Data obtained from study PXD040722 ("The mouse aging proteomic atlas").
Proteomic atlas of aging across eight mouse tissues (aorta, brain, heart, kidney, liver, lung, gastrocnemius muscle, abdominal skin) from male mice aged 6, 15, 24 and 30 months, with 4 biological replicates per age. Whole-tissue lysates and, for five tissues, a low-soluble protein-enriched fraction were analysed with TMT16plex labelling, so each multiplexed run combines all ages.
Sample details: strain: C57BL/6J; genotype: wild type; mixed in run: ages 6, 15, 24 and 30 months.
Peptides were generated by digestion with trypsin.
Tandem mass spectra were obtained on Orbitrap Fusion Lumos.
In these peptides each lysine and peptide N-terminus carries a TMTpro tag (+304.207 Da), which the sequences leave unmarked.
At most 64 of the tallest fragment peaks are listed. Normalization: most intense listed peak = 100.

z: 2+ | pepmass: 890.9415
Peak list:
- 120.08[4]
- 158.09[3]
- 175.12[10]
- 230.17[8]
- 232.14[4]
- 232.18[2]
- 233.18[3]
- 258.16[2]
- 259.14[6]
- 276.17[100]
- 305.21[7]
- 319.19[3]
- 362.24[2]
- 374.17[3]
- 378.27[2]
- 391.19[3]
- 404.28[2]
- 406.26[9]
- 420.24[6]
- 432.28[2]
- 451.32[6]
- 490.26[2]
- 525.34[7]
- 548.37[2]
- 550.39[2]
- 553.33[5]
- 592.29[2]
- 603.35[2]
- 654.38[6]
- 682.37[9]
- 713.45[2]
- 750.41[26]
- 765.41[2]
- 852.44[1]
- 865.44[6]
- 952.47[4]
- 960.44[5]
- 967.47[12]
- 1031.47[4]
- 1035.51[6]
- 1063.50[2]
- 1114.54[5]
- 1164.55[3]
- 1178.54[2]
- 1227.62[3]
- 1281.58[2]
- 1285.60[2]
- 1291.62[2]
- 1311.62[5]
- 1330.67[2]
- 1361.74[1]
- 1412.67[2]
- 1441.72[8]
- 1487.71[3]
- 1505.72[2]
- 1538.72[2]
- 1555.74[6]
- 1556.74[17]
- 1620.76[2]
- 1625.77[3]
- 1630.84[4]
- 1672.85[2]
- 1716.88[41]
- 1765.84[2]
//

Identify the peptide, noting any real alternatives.
* TFEM(+15.99)SDFIVDTR | 0.99

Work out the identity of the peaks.
y1 175.12
y2 276.17
y3 391.19
y4 490.26
y5 603.35
y6 750.41
y7 865.44
y8 952.47
b1 406.26
b2 553.33
b3 682.37
b6 1031.47
b7 1178.54
b8 1291.62
b10 1505.72
y1-NH3 158.09
y2-H2O 258.16
y2-NH3 259.14
y3-NH3 374.17
y9-CH4SO 1035.51
y10-CH4SO 1164.55
y11-CH4SO 1311.62
b4-CH4SO 765.41
b5-CH4SO 852.44
b6-CH4SO 967.47
b7-CH4SO 1114.54
b8-CH4SO 1227.62
b10-CH4SO 1441.72
b10-H2O 1487.71
a1 378.27
a2 525.34
a3 654.38
Imm-F 120.08
intact tag 305.21